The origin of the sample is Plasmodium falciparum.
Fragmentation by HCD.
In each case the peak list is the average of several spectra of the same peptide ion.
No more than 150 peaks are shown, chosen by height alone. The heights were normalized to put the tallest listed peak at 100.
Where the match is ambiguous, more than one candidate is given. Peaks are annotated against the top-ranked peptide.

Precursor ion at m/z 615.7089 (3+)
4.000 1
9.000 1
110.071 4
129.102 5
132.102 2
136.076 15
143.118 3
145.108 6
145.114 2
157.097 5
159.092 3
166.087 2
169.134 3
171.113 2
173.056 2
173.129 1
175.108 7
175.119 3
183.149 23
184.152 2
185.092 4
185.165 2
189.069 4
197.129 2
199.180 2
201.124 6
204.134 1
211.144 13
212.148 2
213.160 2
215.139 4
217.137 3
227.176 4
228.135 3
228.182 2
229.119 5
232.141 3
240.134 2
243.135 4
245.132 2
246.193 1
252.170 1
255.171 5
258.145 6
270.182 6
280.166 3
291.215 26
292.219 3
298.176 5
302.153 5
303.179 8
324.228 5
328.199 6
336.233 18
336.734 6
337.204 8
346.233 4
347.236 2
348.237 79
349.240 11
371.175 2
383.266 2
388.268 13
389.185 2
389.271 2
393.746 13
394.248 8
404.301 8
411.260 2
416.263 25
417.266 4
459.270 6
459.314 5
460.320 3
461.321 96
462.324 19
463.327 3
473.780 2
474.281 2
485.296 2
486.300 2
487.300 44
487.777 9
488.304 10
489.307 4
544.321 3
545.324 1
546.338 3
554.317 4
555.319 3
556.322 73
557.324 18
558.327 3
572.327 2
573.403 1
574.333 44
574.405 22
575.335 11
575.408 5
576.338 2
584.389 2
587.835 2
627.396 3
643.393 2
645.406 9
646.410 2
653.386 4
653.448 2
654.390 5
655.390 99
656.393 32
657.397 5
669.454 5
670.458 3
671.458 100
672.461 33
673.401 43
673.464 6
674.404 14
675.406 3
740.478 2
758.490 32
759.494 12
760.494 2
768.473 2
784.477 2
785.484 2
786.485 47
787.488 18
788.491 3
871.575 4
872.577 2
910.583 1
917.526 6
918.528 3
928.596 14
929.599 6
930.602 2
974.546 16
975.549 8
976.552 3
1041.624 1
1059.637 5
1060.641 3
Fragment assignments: 143.12 int. GL-CO; 145.11 intact tag; 157.10 int. SP-CO; 171.11 int. GL; 173.13 int. LS-CO; 183.15 int. PI-CO; 184.15 int. PI-CO iso1; 185.09 int. SP; 185.17 int. VI-CO; 189.07 int. MG; 199.18 int. IL-CO; 201.12 int. LS; 211.14 int. PI; 212.15 int. PI iso1; 213.16 int. VI; 217.14 int. IM-CO; 227.18 int. IL; 232.14 b(1); 240.13 int. ASV-H2O; 245.13 int. IM; 258.15 int. ASV; 280.17 int. LSP-H2O; 291.22 y(1); 292.22 y(1) iso1; 298.18 int. LSP; 302.15 int. IMG; 303.18 b(2); 324.23 int. PIL; 336.23 y(5)²⁺; 336.73 y(5)²⁺ iso1; 348.24 y(2); 349.24 y(2) iso1; 388.27 a(3); 389.19 int. MGLS; 389.27 a(3) iso1; 411.26 int. LSPI; 416.26 b(3); 417.27 b(3) iso1; 461.32 y(3); 462.32 y(3) iso1; 463.33 y(3) iso2; 487.30 b(4); 488.30 b(4) iso1; 489.31 b(4) iso2; 546.34 a(5); 556.32 b(5)-H2O; 557.32 b(5)-H2O iso1; 558.33 b(5)-H2O iso2; 574.33 b(5); 574.41 y(4); 575.34 b(5) iso1; 575.41 y(4) iso1; 576.34 b(5) iso2; 627.40 y(11)-H2O²⁺; 645.41 a(6); 646.41 a(6) iso1; 655.39 b(6)-H2O; 656.39 b(6)-H2O iso1; 657.40 b(6)-H2O iso2; 671.46 y(5); 672.46 y(5) iso1; 673.40 b(6); 673.46 y(5) iso2; 674.40 b(6) iso1; 675.41 b(6) iso2; 740.48 y(6)-H2O; 758.49 y(6); 759.49 y(6) iso1; 760.49 y(6) iso2; 768.47 b(7)-H2O; 786.49 b(7); 787.49 b(7) iso1; 788.49 b(7) iso2; 871.58 y(7); 872.58 y(7) iso1; 910.58 y(8)-H2O; 917.53 b(8); 918.53 b(8) iso1; 928.60 y(8); 929.60 y(8) iso1; 930.60 y(8) iso2; 974.55 b(9); 975.55 b(9) iso1; 976.55 b(9) iso2; 1041.62 y(9)-H2O; 1059.64 y(9); 1060.64 y(9) iso1
Possible peptides: {"(+144.10)-SALASVIMGLSPILGK(+144.10)": "99%"}
Modified residues: an iTRAQ 4-plex tag on the N-terminus and an iTRAQ 4-plex tag on K16 | Monoisotopic mass: 1844.1049 Da | Intensity explained: 85%